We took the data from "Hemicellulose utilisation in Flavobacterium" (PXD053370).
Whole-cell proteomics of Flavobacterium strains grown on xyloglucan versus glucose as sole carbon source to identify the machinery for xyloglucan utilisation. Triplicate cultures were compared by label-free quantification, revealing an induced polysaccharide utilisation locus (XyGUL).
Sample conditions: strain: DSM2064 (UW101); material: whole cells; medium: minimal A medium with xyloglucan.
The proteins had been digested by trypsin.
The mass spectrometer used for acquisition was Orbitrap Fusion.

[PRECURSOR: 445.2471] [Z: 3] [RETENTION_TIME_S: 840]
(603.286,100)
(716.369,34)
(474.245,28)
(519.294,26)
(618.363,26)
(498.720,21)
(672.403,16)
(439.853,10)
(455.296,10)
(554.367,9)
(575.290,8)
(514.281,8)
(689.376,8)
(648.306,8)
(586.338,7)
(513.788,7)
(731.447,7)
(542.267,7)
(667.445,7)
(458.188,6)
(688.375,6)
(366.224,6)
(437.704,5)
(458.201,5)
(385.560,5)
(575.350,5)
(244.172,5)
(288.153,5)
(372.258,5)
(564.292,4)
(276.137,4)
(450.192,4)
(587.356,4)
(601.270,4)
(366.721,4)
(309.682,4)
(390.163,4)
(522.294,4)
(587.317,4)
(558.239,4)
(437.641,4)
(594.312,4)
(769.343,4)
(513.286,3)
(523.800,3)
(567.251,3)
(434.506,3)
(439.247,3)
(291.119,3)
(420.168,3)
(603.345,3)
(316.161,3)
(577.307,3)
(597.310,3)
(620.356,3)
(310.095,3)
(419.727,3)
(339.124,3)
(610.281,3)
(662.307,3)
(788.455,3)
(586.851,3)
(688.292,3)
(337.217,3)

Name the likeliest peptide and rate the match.
GRPYEIVM[Oxidation]KPK - almost certain

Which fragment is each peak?
mz,ion
276.137,int(M[Oxidation]K)
309.682,y5^2
366.224,y6^2
372.258,y3
390.163,int(PYE)
439.247,parent-18^3
455.296,y4-64
474.245,b4
519.294,y4
554.367,y5-64
575.290,a5
594.312,b10^2
603.286,b5
618.363,y5
667.445,y6-64
688.375,a6
716.369,b6
731.447,y6

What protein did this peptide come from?
Adenosyl-chloride synthase (salL, A0AAC9GJJ1, Flavobacterium anhuiense), residues 196 to 206 (other genes whose proteins hold it: 1).

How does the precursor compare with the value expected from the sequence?
The calculated m/z equals 445.2481; accordingly, the error equals -2.2 ppm.

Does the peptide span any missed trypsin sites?
None were missed.